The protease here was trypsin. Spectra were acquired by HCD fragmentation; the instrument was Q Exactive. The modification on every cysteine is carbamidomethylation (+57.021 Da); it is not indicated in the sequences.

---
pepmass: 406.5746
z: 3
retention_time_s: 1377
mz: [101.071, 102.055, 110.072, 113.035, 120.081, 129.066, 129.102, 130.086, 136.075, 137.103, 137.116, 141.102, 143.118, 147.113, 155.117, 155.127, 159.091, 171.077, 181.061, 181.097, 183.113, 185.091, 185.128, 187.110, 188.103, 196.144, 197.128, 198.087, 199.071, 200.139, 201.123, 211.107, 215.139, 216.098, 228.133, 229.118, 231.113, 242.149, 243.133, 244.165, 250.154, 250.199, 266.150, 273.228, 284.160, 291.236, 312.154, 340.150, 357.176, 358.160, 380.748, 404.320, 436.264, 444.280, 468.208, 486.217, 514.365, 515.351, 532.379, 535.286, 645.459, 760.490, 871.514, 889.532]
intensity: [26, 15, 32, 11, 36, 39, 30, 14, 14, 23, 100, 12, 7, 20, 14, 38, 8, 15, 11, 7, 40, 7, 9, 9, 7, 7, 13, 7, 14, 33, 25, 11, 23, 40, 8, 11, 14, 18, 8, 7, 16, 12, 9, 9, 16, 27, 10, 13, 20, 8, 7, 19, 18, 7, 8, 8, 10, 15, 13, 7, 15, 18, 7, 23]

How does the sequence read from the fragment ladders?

Taking the precursor at m/z 406.5746 with its charge of 3+, we get a neutral mass of 1216.702 Da.

y ions: C-terminus first, starting mass water plus a proton (19.018):
y1 155.127: +136.109 = K(+8.01)
y2 291.236: +136.109 = K(+8.01)
y3 404.320: +113.084 = L/I
y4 532.379: +128.059 = Q
y5 645.459: +113.080 = L/I
y6 760.490: +115.031 = D
y7 889.532: +129.042 = E
MH+ - last y ion: 328.18 = residues left unassigned

That gives [328.18]EDLQLK[Label:13C(6)15N(2)]K[Label:13C(6)15N(2)]; these steps do not settle the rest. I and L are not distinguished.

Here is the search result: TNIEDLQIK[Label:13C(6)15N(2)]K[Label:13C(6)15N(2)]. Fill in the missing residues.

328.18 = TNI (calculated 328.175)
Whole peptide: calculated 1216.700 Da, measured 1216.702.

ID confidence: confident, 99%
Fragment matches: 101.071 (Q immonium), 102.055 (E immonium), 137.116 (y1-H2O), 155.127 (y1), 188.103 (a2), 198.087 (b2-H2O), 199.071 (b2-NH3), 216.098 (b2), 273.228 (y2-H2O), 291.236 (y2), 312.154 (b3-NH3), 340.150 (int(IED-H2O)), 357.176 (int(NIE)), 358.160 (int(IED)), 380.748 (y6^2), 404.320 (y3), 436.264 (y7-H2O^2), 486.217 (int(EDLQ)), 514.365 (y4-H2O), 515.351 (y4-NH3), 532.379 (y4), 645.459 (y5), 760.490 (y6), 871.514 (y7-H2O), 889.532 (y7)